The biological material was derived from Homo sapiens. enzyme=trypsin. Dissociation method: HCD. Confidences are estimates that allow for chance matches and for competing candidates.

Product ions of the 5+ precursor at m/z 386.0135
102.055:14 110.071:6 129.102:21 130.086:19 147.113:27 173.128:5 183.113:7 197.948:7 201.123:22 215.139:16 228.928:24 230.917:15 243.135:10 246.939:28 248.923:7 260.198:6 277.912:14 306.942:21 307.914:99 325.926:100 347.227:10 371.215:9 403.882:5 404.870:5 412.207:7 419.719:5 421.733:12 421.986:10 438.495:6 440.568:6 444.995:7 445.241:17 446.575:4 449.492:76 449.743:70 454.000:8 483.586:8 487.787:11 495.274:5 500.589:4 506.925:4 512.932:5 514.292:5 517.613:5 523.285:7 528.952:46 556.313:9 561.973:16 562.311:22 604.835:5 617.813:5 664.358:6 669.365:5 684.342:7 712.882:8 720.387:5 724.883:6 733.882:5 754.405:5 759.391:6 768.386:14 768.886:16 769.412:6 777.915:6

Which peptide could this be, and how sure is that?
LEVTRTDHQREITSLK (secure, 99%)

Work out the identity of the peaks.
Imm-E = 102.06, Imm-H = 110.07, y1-H2O = 129.10, y1-NH3 = 130.09, y1 = 147.11, a2 = 215.14, b2 = 243.14, y2 = 260.20, y3 = 347.23, y9 3+ = 371.22, y8 2+ = 487.79, y12 3+ = 495.27, y13 3+ = 528.95, y9 2+ = 556.31, y14 3+ = 561.97, y14 3+ isotope = 562.31, y11 2+ = 664.36, y12-NH3 2+ = 733.88

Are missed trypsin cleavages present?
Yes; the enzyme missed 2, after R5 and R10.